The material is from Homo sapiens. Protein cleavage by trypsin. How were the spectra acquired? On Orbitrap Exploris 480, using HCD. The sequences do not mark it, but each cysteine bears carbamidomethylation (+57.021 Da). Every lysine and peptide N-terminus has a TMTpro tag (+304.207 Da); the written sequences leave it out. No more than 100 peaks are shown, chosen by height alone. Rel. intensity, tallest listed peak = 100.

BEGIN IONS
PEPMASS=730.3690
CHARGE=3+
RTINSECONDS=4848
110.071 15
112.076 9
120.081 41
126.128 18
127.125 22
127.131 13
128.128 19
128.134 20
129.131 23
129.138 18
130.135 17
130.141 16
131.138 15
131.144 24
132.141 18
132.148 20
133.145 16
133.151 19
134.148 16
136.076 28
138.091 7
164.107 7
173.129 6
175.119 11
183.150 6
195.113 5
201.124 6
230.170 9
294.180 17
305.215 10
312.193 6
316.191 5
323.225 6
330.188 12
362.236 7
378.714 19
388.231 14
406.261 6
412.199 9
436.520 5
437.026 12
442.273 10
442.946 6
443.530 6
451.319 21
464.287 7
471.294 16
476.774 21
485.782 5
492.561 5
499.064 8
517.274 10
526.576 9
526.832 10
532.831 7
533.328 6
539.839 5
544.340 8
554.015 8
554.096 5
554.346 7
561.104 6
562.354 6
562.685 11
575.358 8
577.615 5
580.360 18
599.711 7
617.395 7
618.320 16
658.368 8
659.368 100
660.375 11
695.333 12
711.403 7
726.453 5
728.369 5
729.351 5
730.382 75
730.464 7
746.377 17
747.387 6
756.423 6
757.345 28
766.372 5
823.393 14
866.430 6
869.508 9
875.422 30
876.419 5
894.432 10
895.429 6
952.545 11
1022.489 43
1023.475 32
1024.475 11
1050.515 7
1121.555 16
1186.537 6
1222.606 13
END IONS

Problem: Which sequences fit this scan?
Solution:
* GIS[Phospho]DPLTVFEQTEAAAR (99%)

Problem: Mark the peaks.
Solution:
y1 175.119
y4 388.231
y5 517.274
y6 618.320
y7 746.377
y8 875.422
y9 1022.489
y10 1121.555
y11 1222.606
b1 362.236
b4 757.345
y7-H2O 728.369
b3-H3PO4 544.340
b4-H3PO4 659.368
b5-H3PO4 756.423
b6-H3PO4 869.508
b7-H2O 1050.515
a4 729.351
PLT-H2O internal 294.180
PLT internal 312.193
Imm-F 120.081
tag ion 305.215
reporter 126.128
reporter 127.125
reporter 127.131
reporter 128.128
reporter 128.134
reporter 129.131
reporter 129.138
reporter 130.135
reporter 130.141
reporter 131.138
reporter 131.144
reporter 132.141
reporter 132.148
reporter 133.145
reporter 133.151
reporter 134.148
b4-H3PO4 isotope 660.375
y7 isotope 747.387
y8 isotope 876.419

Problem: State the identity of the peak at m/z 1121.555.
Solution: The signal at m/z 1121.555 corresponds to y10, namely the last 10 residues (VFEQTEAAAR), charge 1+.

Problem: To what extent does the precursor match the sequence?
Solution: Theory gives m/z 730.3652; the error is then +5.2 ppm.

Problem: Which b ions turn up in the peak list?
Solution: b1 and b4.

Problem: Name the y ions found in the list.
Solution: y1, y4, y5, y6, y7, y8, y9, y10 and y11.